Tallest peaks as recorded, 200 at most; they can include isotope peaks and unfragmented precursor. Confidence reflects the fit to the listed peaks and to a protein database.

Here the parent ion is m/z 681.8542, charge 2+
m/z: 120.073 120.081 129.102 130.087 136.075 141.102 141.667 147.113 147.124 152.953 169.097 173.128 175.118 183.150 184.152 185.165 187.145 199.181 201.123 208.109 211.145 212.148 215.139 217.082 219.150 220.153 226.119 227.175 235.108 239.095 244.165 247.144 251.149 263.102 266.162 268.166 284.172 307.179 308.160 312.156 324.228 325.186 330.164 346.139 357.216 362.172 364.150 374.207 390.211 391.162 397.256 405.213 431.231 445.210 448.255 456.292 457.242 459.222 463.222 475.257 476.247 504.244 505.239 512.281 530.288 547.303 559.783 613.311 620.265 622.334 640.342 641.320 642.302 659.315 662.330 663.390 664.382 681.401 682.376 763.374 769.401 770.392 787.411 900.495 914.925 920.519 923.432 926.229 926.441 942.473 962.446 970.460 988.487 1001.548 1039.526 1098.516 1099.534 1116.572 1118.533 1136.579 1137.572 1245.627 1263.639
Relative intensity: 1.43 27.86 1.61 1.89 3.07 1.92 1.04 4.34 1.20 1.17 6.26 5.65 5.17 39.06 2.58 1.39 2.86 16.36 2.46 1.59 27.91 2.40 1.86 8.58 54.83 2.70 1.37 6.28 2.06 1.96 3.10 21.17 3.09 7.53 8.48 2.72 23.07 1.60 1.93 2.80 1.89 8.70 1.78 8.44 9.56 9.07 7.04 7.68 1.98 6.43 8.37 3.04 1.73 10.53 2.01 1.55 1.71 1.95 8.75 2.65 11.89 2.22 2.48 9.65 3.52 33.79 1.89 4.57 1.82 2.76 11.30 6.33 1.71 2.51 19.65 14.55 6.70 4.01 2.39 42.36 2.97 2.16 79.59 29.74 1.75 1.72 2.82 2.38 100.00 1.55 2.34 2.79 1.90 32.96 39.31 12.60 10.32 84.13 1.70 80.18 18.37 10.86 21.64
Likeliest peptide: VFDTIFQDLHK
Chance of being right: 0.99
Modified residues: none | Formula: C64H95N15O18 | Share of listed intensity explained: 47% | Bonds covered: 10 of 10 | Taxon: Trichoplusia ni | Neutral mass: 1361.694 Da
Interpreted peaks:
F immonium	120.081
y1-H2O	129.102
y1-NH3	130.087
y1	147.113
int(TI-CO)	187.145
int(TI)	215.139
int(DT)	217.082
a2	219.150
a2 M+1	220.153
int(FD-CO)	235.108
b2	247.144
int(LH)	251.149
int(FD)	263.102
y2-H2O	266.162
y2	284.172
int(DTI-H2O)	312.156
int(DTI)	330.164
int(FDT-H2O)	346.139
b3	362.172
int(FDT)	364.150
int(FQD)	391.162
y3	397.256
b4-H2O	445.210
b4	463.222
int(IFQD)	504.244
y4	512.281
y5-H2O	622.334
y5	640.342
y6-H2O	769.401
y6-NH3	770.392
y6	787.411
y7	900.495
y8	1001.548
y9-NH3	1099.534
y9	1116.572
y10-H2O	1245.627
y10	1263.639

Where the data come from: The study's record names Spodoptera frugiperda and Trichoplusia ni. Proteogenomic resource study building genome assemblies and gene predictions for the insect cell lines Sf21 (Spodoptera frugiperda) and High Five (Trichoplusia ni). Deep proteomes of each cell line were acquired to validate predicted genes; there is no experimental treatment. Proteins were proteolysed with trypsin. Where isotope peaks gave a fragment's charge, it was converted to its singly charged m/z.